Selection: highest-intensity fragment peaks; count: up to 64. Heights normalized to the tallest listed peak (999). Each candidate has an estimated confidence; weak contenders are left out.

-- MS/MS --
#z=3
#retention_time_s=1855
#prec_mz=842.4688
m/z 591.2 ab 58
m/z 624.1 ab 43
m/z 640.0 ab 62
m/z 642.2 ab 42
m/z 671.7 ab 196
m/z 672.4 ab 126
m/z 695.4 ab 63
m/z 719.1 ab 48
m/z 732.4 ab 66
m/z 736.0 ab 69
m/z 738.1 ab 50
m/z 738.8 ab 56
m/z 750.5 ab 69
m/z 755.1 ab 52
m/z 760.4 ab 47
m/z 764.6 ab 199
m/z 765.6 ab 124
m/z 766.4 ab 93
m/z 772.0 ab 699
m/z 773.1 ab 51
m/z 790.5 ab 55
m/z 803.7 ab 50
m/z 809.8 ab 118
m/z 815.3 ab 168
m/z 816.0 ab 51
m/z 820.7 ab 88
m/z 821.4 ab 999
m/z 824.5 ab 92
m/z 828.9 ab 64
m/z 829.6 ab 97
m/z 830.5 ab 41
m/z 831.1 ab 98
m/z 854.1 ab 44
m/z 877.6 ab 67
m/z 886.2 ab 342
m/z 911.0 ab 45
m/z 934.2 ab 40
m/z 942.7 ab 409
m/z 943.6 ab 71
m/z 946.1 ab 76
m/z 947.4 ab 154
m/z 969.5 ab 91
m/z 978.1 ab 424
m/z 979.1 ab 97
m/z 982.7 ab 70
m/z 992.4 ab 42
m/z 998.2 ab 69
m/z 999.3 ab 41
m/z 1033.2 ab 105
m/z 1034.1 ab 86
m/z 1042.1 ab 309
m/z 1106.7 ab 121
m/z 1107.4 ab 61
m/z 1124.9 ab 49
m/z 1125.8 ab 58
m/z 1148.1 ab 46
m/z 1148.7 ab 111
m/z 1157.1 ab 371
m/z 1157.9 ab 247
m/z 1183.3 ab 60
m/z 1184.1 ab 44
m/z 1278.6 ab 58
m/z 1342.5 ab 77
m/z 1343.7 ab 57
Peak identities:
642.2  b6+
671.7  y12++
736.0  y13++
764.6  y14++
772.0  y21+++
809.8  y22+++
886.2  y16++
942.7  y17++
947.4  y8+
978.1  y18++
1042.1  y19++
1106.7  y20++
1157.1  y21++
Top hit: VLTEQALNEGKPANIVEKM(+15.99)IVGR (99%)
Molecular formula: C109H189N31O35S | Precursor mass error: +6.4 ppm | Measured neutral mass: 2524.385 Da | Stretches of unproven order: N8-E9, P12-I15, V16-R23

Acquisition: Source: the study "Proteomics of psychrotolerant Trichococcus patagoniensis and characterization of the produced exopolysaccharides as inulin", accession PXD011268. The biological material was derived from Trichococcus patagoniensis. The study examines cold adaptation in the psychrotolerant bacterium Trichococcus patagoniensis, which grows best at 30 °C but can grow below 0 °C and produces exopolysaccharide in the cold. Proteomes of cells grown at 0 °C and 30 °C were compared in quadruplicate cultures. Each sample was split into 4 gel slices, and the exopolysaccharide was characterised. Sample details: strain: DSM 18806T; material: cells; treatment: growth at 0 °C; extract: French press lysate, in-gel tryptic digest; fraction: gel slice c. For digestion, trypsin was used. The instrument was LTQ Orbitrap, and the fragmentation method was CID. MS2 resolution: low (0.5 m/z tolerance).